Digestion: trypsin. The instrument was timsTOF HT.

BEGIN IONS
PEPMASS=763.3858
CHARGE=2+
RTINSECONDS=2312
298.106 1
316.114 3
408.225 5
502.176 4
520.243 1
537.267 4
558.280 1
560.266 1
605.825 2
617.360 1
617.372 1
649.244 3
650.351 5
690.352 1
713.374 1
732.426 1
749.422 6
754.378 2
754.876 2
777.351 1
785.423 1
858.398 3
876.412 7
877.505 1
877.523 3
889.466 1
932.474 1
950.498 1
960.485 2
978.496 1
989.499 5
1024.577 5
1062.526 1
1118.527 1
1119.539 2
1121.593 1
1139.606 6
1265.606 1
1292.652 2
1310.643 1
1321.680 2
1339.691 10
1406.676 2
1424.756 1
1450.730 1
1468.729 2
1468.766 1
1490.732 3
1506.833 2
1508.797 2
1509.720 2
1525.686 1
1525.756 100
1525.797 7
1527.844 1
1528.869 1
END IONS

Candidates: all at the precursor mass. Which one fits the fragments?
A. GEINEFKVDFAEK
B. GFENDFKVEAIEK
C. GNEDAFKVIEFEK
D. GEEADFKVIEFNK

Option D. b and y ions matched to peaks: 2 for A, 2 for B, 1 for C and 18 for D.

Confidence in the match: firm, 99%
Annotation: 408.225 y3 | 537.267 y4 | 650.351 y5 | 749.422 y6 | 877.523 y7 | 1024.577 y8 | 1139.606 y9 | 605.825 y10^2 | 1339.691 y11 | 1468.729 y12 | 316.114 b3 | 502.176 b5 | 649.244 b6 | 777.351 b7 | 876.412 b8 | 989.499 b9 | 1118.527 b10 | 1265.606 b11 | 520.243 y4-NH3 | 1121.593 y9-H2O | 1321.680 y11-H2O | 1450.730 y12-H2O | 298.106 b3-H2O | 858.398 b8-H2O | 754.378 p-H2O^2 | 754.876 p-NH3^2 | 1525.756 p | 1119.539 b10 13C